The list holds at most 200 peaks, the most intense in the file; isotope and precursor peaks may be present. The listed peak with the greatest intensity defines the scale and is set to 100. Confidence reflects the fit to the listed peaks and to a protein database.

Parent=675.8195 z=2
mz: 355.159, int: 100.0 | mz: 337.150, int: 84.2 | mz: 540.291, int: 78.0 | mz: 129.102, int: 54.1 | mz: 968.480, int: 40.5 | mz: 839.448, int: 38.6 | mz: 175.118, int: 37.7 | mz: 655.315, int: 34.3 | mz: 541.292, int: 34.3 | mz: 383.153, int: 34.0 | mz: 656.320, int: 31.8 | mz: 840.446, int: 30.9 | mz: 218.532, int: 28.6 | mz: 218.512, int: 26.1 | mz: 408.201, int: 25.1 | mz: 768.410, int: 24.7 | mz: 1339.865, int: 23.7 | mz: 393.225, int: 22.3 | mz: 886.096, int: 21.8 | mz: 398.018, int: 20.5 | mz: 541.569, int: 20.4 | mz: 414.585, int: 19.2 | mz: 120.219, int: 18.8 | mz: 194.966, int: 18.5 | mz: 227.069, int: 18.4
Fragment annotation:
* 175.118 = y1 +R
* 393.225 = y3 +FA
* 540.291 = y4 +F
* 655.315 = y5 +D
* 768.410 = y6 +I
* 839.448 = y7 +A
* 968.480 = y8 +E
* 227.069 = b2 +[Gln->pyro-Glu]-QD
* 383.153 = b4 +GV
* 355.159 = a4
* 541.292 = y4 M+1
* 840.446 = y7 M+1
ID: [Gln->pyro-Glu]-QDGVEAIDFFAR
Chance of being right: 99%
Theoretical neutral mass: 1349.6252 Da
Backbone bonds with an ion: 8 of 11
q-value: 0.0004
Measured neutral mass: 1349.624 Da
Order not shown by the fragments: Q1-D2, G3-V4, F10-A11

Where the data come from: Experimental condition: material: conidial surface peptides (trypsin shaving); medium: potato dextrose agar. Proteins were digested with trypsin. Instrument | Q Exactive HF.